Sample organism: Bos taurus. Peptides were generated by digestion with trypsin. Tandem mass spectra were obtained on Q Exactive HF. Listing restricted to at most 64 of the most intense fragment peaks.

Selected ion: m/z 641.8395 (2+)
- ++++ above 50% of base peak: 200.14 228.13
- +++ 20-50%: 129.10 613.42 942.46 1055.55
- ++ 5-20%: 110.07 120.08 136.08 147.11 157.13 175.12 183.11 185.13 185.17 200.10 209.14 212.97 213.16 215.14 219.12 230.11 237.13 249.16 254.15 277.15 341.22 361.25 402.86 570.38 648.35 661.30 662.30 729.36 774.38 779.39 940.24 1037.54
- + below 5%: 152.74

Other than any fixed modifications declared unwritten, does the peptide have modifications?
Modifications to report: none.

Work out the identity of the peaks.
* 129.10 = y1-18
* 136.08 = immonium Y
* 147.11 = y1
* 200.14 = a2
* 215.14 = TI internal
* 228.13 = b2
* 249.16 = LY-28 internal
* 277.15 = LY internal
* 341.22 = b3
* 361.25 = y3
* 648.35 = y6
* 779.39 = y7
* 942.46 = y8
* 1037.54 = y9-18
* 1055.55 = y9

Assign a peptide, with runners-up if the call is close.
NILYMASETIK, 99%

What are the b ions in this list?
b2 and b3.

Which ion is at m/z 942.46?
m/z 942.46 corresponds to y8, i.e. the last 8 residues (YMASETIK), charge 1+.

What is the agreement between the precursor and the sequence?
theoretical_mz=641.8392; error=+0.4 ppm.